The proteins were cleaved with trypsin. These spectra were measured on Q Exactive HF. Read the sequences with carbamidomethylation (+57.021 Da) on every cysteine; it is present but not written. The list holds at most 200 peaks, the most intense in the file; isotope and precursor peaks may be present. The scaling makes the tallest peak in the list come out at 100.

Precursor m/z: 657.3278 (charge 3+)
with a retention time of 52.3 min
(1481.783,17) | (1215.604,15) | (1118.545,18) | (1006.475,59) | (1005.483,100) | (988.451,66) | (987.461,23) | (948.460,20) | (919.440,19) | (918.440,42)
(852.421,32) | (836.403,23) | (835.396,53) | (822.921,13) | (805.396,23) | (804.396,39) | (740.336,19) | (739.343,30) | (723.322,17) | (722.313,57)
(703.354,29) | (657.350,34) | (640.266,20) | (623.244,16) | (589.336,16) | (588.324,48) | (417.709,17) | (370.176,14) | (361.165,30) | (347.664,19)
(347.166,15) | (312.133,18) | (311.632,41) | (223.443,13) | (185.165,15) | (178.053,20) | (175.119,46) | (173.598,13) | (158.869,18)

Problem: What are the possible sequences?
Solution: QTTDHGVLISNTDNWLR
Assignment confidence: 99%
Alternative assignments: -

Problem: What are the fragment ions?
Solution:
m/z 1005.483: y8
m/z 988.451: y8-NH3
m/z 722.313: b7-NH3
m/z 835.396: b8-NH3
m/z 588.324: y4
m/z 175.119: y1
m/z 918.440: y7
m/z 311.632: b6-H2O(2+)
m/z 804.396: y6
m/z 852.421: b8
m/z 361.165: b7-H2O(2+)
m/z 739.343: b7
m/z 703.354: y5
m/z 836.403: b8-NH3 isotope
m/z 805.396: y6 isotope
m/z 987.461: y8-H2O
m/z 948.460: b9-NH3
m/z 640.266: b6
m/z 919.440: y7 isotope
m/z 740.336: b14-NH3(2+)
m/z 1118.545: y9
m/z 312.133: b6-H2O(2+) isotope
m/z 723.322: b7-NH3 isotope
m/z 417.709: b8-H2O(2+)
m/z 623.244: b6-NH3
m/z 370.176: b7(2+)

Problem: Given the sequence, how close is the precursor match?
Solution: m/z calculated: 657.3291. Resulting error: -1.9 ppm.

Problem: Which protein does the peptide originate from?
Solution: Catalase (ASPBRDRAFT_130627, A0A1L9UD77), residues 42 to 58.

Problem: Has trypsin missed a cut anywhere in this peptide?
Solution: It has none.

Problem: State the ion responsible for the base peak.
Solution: The peak at m/z 1005.483 is y8: the last 8 residues (SNTDNWLR), charge 1+.